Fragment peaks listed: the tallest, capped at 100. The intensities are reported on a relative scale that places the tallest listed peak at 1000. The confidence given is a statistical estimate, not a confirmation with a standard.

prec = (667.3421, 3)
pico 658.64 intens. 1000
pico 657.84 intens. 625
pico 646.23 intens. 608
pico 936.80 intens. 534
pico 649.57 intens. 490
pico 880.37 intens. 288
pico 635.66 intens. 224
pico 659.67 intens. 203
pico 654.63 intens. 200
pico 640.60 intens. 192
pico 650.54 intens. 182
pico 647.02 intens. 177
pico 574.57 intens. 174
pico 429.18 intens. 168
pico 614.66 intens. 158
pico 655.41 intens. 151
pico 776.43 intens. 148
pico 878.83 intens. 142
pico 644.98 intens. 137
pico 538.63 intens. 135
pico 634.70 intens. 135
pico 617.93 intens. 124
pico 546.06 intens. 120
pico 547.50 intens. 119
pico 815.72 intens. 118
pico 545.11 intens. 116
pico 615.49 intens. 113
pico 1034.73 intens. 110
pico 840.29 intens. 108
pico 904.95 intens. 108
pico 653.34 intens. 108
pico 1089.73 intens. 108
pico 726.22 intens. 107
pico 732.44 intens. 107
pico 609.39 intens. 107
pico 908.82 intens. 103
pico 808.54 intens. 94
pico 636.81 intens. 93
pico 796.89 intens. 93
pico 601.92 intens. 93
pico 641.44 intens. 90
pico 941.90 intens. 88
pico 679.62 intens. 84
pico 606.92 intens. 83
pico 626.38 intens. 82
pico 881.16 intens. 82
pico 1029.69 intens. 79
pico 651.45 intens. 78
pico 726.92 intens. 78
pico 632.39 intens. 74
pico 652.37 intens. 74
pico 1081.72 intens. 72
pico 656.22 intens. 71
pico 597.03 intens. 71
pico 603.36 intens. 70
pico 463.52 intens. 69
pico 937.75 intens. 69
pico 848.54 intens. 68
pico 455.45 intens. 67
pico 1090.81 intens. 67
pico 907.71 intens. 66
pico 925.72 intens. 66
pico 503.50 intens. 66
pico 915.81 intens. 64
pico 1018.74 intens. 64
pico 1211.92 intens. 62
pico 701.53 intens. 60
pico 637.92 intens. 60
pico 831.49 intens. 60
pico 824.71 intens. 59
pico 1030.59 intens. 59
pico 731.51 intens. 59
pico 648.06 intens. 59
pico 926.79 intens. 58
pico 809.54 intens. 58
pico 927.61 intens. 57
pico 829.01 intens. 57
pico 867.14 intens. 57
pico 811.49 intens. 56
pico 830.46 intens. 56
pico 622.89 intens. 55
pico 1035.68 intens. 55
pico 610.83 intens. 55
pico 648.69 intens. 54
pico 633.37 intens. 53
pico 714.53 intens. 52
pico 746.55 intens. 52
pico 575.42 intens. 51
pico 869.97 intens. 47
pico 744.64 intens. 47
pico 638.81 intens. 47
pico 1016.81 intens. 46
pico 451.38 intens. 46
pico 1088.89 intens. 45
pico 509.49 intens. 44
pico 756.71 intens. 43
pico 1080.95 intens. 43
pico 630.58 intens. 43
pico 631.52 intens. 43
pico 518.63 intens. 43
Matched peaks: 808.54 (y6), 815.72 (y14++), 880.37 (y15++), 936.80 (y16++), 547.50 (b10++), 726.22 (b13++), 840.29 (b15++), 809.54 (y6 isotope)
Best match: KLETRPAEPAVEEVEM(+15.99)R (0.98)
PTMs: oxidation on M16 | Calculated mass: 1999.0044 Da | Precursor mass error: +0.0 ppm | Explained intensity: 12% | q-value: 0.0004 | Protein match: Uncharacterized protein (SELMODRAFT_425597, D8STM0) | Taxon: Selaginella moellendorffii | Precursor neutral mass: 1999.004 Da | Stretches of unproven order: T4-A10, V14-E15, M16-R17

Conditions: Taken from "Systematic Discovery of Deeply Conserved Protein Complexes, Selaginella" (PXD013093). The analysed material came from Selaginella moellendorffii. Experimental condition: run type: fraction series; material: green tissue; extract: native protein extract, size exclusion chromatography; fraction: SEC fraction 06. Cleavage enzyme: trypsin. MS used: Orbitrap Fusion Lumos. Fragment tolerance: 0.5 m/z.